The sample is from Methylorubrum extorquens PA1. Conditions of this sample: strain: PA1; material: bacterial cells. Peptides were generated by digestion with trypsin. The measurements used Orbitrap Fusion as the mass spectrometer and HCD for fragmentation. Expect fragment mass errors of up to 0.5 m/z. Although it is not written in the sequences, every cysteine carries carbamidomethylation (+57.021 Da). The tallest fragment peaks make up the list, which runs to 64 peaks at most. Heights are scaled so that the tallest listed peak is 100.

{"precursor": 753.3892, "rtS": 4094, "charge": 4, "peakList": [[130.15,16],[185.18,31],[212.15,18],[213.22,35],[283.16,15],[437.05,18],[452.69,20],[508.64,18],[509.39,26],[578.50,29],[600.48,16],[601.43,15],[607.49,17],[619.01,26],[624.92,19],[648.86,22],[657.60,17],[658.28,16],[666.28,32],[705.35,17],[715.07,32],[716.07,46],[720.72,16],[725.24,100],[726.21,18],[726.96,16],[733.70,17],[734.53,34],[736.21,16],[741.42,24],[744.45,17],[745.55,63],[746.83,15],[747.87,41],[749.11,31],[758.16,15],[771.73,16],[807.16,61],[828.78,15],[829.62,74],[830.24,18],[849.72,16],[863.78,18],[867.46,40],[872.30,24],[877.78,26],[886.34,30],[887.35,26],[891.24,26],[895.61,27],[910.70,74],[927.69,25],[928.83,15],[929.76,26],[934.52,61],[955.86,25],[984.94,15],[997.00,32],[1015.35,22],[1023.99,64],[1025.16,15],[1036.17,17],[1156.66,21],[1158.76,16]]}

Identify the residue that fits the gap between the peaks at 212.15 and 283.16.
Taking the difference yields 71.01, in agreement with alanine (A), residue mass 71.04.

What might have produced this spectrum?
NPAELPHRELGVDIALECTGIFTSKDK (99%)

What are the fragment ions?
{"578.50": "y5", "895.61": "y8", "1156.66": "y10", "849.72": "y15^2+", "927.69": "y17^2+", "829.62": "y22^3+", "867.46": "y23^3+", "212.15": "b2", "283.16": "b3", "657.60": "b12^2+", "715.07": "b13^2+", "771.73": "b14^2+", "807.16": "b15^2+", "863.78": "b16^2+", "955.86": "b26^3+", "130.15": "y1-17", "741.42": "b7-18", "725.24": "b20^3+ or y6"}

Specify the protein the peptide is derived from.
Glyceraldehyde-3-phosphate dehydrogenase (gapA, A0A1P8QU99), residues 81 to 107; the same sequence is also encoded elsewhere (other genes: 1).